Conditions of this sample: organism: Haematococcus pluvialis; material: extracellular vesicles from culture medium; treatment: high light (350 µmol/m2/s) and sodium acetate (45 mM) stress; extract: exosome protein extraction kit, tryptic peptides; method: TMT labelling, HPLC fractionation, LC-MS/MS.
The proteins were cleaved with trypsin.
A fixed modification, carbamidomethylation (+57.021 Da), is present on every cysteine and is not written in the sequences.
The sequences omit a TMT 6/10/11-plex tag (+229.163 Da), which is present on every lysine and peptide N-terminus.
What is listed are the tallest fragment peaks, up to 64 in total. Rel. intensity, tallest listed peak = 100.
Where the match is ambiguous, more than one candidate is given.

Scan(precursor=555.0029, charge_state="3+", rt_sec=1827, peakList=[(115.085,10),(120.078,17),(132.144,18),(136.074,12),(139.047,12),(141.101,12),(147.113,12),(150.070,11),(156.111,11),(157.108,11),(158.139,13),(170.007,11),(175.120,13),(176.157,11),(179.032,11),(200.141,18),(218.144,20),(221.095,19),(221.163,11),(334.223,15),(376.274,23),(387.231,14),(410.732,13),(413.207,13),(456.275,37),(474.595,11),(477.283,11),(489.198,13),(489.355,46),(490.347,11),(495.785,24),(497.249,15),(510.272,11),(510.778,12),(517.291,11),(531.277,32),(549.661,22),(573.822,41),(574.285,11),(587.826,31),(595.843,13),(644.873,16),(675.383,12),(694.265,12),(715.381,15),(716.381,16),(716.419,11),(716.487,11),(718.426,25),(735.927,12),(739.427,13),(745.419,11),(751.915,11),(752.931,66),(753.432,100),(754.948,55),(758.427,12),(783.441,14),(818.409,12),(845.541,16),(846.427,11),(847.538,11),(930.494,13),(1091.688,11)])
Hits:
* SRPFTENLIK [99%]
Modifications: only the fixed ones; Chemical formula: C70[13C]8H129N17[15N]2O20; Monoisotopic mass: 1661.9870 Da; Mass error: -0.1 ppm; Cleavages seen: 6 of 9; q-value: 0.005; Termini: one end was not made by the enzyme
Peak annotations:
m/z 489.355: y2
m/z 456.275: b2-17
m/z 531.277: b7^2
m/z 587.826: b8^2
m/z 376.274: y1
m/z 120.078: Imm-F
m/z 845.541: y5
m/z 930.494: b6-17
m/z 595.843: y8^2
m/z 716.487: y4